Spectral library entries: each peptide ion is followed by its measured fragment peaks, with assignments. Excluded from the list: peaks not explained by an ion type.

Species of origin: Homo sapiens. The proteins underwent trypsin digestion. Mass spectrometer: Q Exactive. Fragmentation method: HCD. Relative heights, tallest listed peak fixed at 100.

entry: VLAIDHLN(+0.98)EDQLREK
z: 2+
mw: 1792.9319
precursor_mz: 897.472
Mz: [110.071, 129.102, 147.112, 157.133, 185.128, 185.165, 213.159, 223.155, 251.150, 253.092, 284.196, 300.155, 366.177, 369.285, 397.279, 413.237, 432.254, 479.261, 512.307, 545.341, 573.290, 621.370, 632.821, 641.821, 649.365, 656.374, 673.397, 699.335, 734.454, 746.870, 751.383, 755.876, 759.899, 762.448, 782.388, 788.422, 791.394, 824.419, 847.936, 877.475, 888.466, 899.451, 917.466, 1006.515, 1014.486, 1015.472, 1032.492, 1121.544, 1127.568, 1128.557, 1145.577, 1249.601, 1264.626, 1282.636, 1379.649, 1397.661, 1510.748, 1581.780]
abundance: [11, 13, 6, 4, 4, 18, 33, 2, 7, 6, 45, 5, 11, 5, 2, 2, 4, 2, 9, 3, 2, 14, 2, 45, 38, 1, 37, 12, 10, 6, 2, 20, 8, 33, 6, 14, 30, 7, 11, 31, 36, 2, 61, 5, 8, 8, 100, 20, 3, 2, 49, 2, 1, 36, 5, 41, 7, 8]
assignment: ["immonium H", "y_1-H2O", "y_1", "LA-CO internal", "LA internal", "a_2", "b_2", "HL-CO internal", "HL internal", "DH internal", "b_3", "AID internal", "IDH internal", "a_4", "b_4", "LAID internal", "y_3", "IDHL internal", "b_5", "y_4", "y_9 2+", "a_6", "y_10-H2O 2+", "y_10 2+", "b_6", "y_5-NH3", "y_5", "y_11 2+", "a_7", "y_12-H2O 2+", "b_13-NH3 2+", "y_12 2+", "b_13 2+", "b_7", "y_13-H2O 2+", "y_6", "y_13 2+", "b_14 2+", "y_14 2+", "b_8", "precursor-H2O 2+", "y_7-H2O", "y_7", "b_9", "y_8-H2O", "y_8-NH3", "y_8", "b_10", "y_9-H2O", "y_9-NH3", "y_9", "b_11", "y_10-H2O", "y_10", "y_11-H2O", "y_11", "y_12", "y_13"]
Confidence: almost certain, 99%

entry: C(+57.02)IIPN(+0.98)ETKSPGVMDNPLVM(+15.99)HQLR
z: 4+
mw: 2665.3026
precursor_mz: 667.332
Mz: [101.071, 102.055, 110.071, 133.043, 175.118, 246.127, 274.121, 288.202, 310.212, 342.128, 387.205, 416.260, 473.285, 505.283, 553.320, 562.302, 571.271, 619.814, 636.354, 700.353, 728.354, 735.424, 760.707, 779.912, 799.423, 811.906, 848.506, 855.424, 912.506, 945.558, 1009.559, 1238.619]
abundance: [3, 5, 6, 6, 7, 100, 59, 7, 32, 6, 11, 6, 5, 23, 10, 7, 8, 3, 14, 16, 6, 13, 19, 5, 21, 12, 3, 5, 7, 12, 16, 3]
assignment: ["immonium Q", "immonium E", "immonium H", "a_1", "y_1", "a_2", "b_2", "y_2", "PLV internal", "PN(+0.98)E internal", "b_3", "y_3", "y_8-CH4SO 2+", "y_8 2+", "y_4", "y_9 2+", "PN(+0.98)ETK internal", "y_10 2+", "y_5-CH4SO", "y_5", "y_19 3+", "y_6-CH4SO", "y_20 3+", "y_14-CH4SO 2+", "y_6", "y_14 2+", "y_7-CH4SO", "y_15 2+", "y_7", "y_8-CH4SO", "y_8", "y_10"]
Confidence: highly likely, 90%

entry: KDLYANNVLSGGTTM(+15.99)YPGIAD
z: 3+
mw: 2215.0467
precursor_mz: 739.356
Mz: [134.045, 136.075, 155.081, 159.076, 185.128, 185.164, 187.071, 201.123, 205.082, 213.159, 216.097, 229.093, 244.129, 249.089, 268.165, 300.130, 318.144, 328.160, 339.202, 353.182, 357.213, 401.689, 410.203, 454.229, 459.736, 472.240, 502.265, 520.275, 559.794, 591.310, 635.303, 688.327, 705.354, 782.372, 802.368, 819.397, 890.477, 900.451, 901.442, 918.465, 1031.549, 1101.562, 1118.582, 1232.623, 1744.815]
abundance: [69, 59, 43, 4, 4, 12, 4, 11, 96, 7, 5, 10, 8, 4, 28, 4, 8, 5, 21, 7, 10, 4, 30, 4, 12, 76, 4, 15, 4, 18, 15, 9, 25, 11, 26, 100, 8, 4, 17, 83, 30, 4, 14, 4, 5]
assignment: ["y_1", "immonium Y", "PG internal", "GT internal", "IA internal", "VL-CO internal", "y_2-H2O", "LS internal", "y_2", "VL internal", "GGT internal", "NN internal", "b_2", "TM(+15.99) internal", "PGI internal", "ANN internal", "YPG internal", "NNV internal", "b_3-H2O", "b_6 2+", "b_3", "b_7-NH3 2+", "b_7 2+", "y_5-H2O", "b_8 2+", "y_5", "b_4-H2O", "b_4", "b_10 2+", "b_5", "y_6", "b_6-NH3", "b_6", "b_15-H2O 2+", "b_7-NH3", "b_7", "a_8", "b_8-H2O", "b_8-NH3", "b_8", "b_9", "b_10-NH3", "b_10", "b_12", "b_16"]
Confidence: almost certain, 99%